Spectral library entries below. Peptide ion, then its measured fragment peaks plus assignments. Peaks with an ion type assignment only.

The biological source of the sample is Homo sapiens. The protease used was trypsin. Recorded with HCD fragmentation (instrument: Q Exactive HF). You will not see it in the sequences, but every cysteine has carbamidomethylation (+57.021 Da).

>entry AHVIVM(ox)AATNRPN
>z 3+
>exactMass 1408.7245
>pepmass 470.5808
# Mass|int|Ion
209.103|51|b2
230.112|19|y2
308.171|54|b3
334.182|36|b6²⁺
421.254|47|b4
500.256|31|y4
520.322|89|b5
584.278|26|y5-NH3
601.303|100|y5
654.332|14|y6-H2O
667.359|24|b6
672.343|31|y6
725.367|15|y7-H2O
738.395|16|b7
743.378|26|y7
P(correct): 0.99

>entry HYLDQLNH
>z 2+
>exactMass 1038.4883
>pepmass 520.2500
# Mass|int|Ion
136.075|26|Y immonium
138.066|14|y1-H2O
156.076|100|y1
252.108|15|y2-H2O
253.092|26|y2-NH3
270.118|30|y2
273.133|67|a2
301.128|61|b2
396.202|19|b3-H2O
529.238|14|b4
657.296|12|b5
739.372|17|y6
770.382|14|b6
885.410|15|y7-NH3
902.430|19|y7
P(correct): 0.99

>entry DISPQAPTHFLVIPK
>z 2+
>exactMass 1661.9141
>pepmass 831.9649
# Mass|int|Ion
120.081|17|F immonium
129.102|22|y1-H2O
130.086|11|y1-NH3
147.113|27|y1
201.123|49|a2
226.119|27|internal-PQ
226.154|13|y2-H2O
229.118|25|b2
244.165|100|y2
297.155|15|internal-PQA
316.149|9|b3
357.248|10|y3
596.319|8|internal-PTHFL
612.298|7|b6
617.353|5|y11-NH3²⁺
674.388|20|y12²⁺
695.386|23|internal-PTHFLV
717.908|6|y13²⁺
718.406|7|y13²⁺ isotope
1051.627|19|y9
1207.610|6|b11
1306.677|12|b12
1307.685|13|b12 isotope
1347.780|11|y12
1419.755|12|b13
P(correct): 0.99

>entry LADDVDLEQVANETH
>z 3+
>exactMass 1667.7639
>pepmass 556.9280
# Mass|int|Ion
129.066|11|y2²⁺
156.076|100|y1
157.133|22|a2
185.128|14|b2
257.123|35|y2
302.097|17|internal-ADD
328.186|11|internal-VDL
415.182|14|b4
500.209|19|y4
571.246|63|y5
629.277|30|b6
670.315|36|y6
742.365|13|b7
781.345|13|y7-NH3
P(correct): 0.99